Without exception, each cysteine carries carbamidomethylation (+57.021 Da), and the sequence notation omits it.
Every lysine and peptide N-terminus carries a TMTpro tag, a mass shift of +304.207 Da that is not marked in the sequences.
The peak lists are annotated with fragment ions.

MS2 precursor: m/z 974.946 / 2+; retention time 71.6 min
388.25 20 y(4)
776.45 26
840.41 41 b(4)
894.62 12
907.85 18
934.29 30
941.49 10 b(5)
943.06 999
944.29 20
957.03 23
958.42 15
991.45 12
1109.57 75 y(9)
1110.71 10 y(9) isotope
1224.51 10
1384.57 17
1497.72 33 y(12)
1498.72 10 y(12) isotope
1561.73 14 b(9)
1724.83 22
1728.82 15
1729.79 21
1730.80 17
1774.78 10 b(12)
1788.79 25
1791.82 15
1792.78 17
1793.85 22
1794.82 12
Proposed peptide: M(+15.99)LCDTW(+31.99)CIEAAAR
How sure: speculative
Close rivals: nothing close

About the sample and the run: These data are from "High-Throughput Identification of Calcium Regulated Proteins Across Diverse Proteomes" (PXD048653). Material from Homo sapiens was analysed. The sample: strain: HEK293T; material: cell lysate, soluble fraction after heating; treatment: thermal gradient 42-62 °C (PISA); fraction: 3. For digestion, trypsin was used. The fragmentation method was CID, and the measurements were made on Orbitrap Eclipse. Fragment tolerance: 0.5 m/z.